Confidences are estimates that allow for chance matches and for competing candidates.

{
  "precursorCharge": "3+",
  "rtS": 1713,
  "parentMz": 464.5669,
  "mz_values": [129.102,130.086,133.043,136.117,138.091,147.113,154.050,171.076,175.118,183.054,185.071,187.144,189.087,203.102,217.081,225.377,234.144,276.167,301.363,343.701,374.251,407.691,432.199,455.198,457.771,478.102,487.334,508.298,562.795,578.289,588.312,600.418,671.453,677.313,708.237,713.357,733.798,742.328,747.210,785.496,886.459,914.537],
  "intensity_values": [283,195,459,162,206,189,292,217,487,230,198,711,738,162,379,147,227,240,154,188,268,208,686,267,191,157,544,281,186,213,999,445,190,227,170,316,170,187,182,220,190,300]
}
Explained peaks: y1 = 175.118, y3 = 374.251, y4 = 487.334, y5 = 600.418, y6 = 671.453, y7 = 785.496, y8 = 914.537, y8^2 = 457.771, y9^2 = 508.298, y10^2 = 588.312, b2 = 217.081, a2 = 189.087, imm. C(cam) = 133.043
Best match: SEC(+57.02)TENAILAKR
How sure: 99%
Other candidates: none in contention
Elemental formula: C56H98N18O21S
Matched intensity: 44%
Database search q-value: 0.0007
Species: Nitrososphaera viennensis
Neutral mass: 1390.679 Da

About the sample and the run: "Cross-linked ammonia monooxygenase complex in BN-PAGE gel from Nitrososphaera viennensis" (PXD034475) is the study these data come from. Taxonomy: Nitrososphaera viennensis EN76. Sample details: strain: EN76; material: membrane protein complex (ammonia monooxygenase band); treatment: DSSO cross-linking; medium: freshwater medium with ammonium chloride and pyruvate, continuous culture; extract: DDM membrane extract, BN-PAGE band 7. Peptides were produced with trypsin as the protease. How were the spectra acquired? On Q Exactive HF, using HCD.